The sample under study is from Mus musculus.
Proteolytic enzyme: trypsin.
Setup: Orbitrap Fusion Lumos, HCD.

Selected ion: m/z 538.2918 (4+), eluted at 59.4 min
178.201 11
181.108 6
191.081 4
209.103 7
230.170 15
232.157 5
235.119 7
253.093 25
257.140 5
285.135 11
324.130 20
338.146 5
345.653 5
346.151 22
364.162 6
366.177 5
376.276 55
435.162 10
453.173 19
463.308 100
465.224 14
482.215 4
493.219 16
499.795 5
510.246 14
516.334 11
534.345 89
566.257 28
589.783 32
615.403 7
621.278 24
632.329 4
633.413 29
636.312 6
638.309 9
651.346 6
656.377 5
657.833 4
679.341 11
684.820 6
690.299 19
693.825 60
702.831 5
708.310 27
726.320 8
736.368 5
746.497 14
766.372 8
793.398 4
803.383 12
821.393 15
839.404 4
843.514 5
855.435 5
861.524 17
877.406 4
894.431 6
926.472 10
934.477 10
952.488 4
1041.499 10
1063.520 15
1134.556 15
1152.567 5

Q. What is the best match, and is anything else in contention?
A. EPHFQSLLEAHDIVASK[+229.1629] [99%]

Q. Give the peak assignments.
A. internal AH-CO at 181.108, internal AH at 209.103, whole tag at 230.170, y2^2 at 232.157, internal PH at 235.119, internal HD at 253.093, internal HF-CO at 257.140, internal HF at 285.135, internal AHD at 324.130, internal EAH at 338.146, b3-H2O at 346.151, b3 at 364.162, internal HDI at 366.177, y1 at 376.276, internal EAHD at 453.173, y2 at 463.308, b4-H2O at 493.219, y7^2 at 499.795, internal PHFQ at 510.246, y3-H2O at 516.334, y3 at 534.345, y4-H2O at 615.403, b5-H2O at 621.278, y4 at 633.413, b11-H2O^2 at 636.312, y10^2 at 656.377, b12-H2O^2 at 693.825, b12^2 at 702.831, b6-H2O at 708.310, b6 at 726.320, y5 at 746.497, b7-H2O at 821.393, b7 at 839.404, y6-H2O at 843.514, y6 at 861.524, b8-H2O at 934.477, b8 at 952.488, b9-H2O at 1063.520, b10-H2O at 1134.556, b10 at 1152.567